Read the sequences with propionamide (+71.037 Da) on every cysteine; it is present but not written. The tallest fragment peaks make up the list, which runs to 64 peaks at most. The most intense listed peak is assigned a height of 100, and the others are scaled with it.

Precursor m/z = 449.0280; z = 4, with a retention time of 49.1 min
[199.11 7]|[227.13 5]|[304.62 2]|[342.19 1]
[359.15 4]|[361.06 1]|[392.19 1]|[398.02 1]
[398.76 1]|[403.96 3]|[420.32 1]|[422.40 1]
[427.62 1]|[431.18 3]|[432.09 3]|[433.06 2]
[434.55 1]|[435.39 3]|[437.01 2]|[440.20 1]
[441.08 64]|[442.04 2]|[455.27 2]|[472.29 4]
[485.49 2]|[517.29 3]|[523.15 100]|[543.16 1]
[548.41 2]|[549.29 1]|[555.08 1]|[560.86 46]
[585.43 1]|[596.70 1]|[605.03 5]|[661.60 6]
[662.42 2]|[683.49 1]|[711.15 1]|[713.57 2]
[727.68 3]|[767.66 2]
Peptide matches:
1) IIIDEKRPDQIIVLK (0.99)
Chemical formula: C82H145N21O23 | Error: +0.4 ppm | Intensity explained: 81% | Backbone bonds with an ion: 7 of 14 | Measured neutral mass: 1792.083 Da | Order taken from the database: D4-Q10, L14-K15
What each peak is: y3 = 359.15; y4 = 472.29; y12(2+) = 727.68; y13(3+) = 523.15; y14(3+) = 560.86; b2 = 227.13; b10(2+) = 605.03; b13(2+) = 767.66; a2 = 199.11; y11-H2O(3+) or b11(3+) = 441.08

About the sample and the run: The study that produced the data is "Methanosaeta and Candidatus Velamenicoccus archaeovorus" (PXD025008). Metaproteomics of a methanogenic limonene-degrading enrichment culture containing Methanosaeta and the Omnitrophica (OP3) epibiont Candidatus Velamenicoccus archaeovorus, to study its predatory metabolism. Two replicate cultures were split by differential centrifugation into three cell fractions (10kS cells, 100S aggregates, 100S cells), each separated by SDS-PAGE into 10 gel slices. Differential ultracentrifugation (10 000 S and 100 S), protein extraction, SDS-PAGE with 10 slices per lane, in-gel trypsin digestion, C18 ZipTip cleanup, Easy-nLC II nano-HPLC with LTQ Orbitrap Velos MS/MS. The sample: run type: fraction series; organism: Methanosaeta and Candidatus Velamenicoccus archaeovorus (enrichment culture); material: cells; medium: methanogenic medium with limonene as carbon source; extract: 10 000 S pellet (10kS cells); fraction: gel slice 10. Digestion protease: trypsin. Acquisition: CID on LTQ Orbitrap Velos. Fragment masses are of low resolution, good to about 0.5 m/z.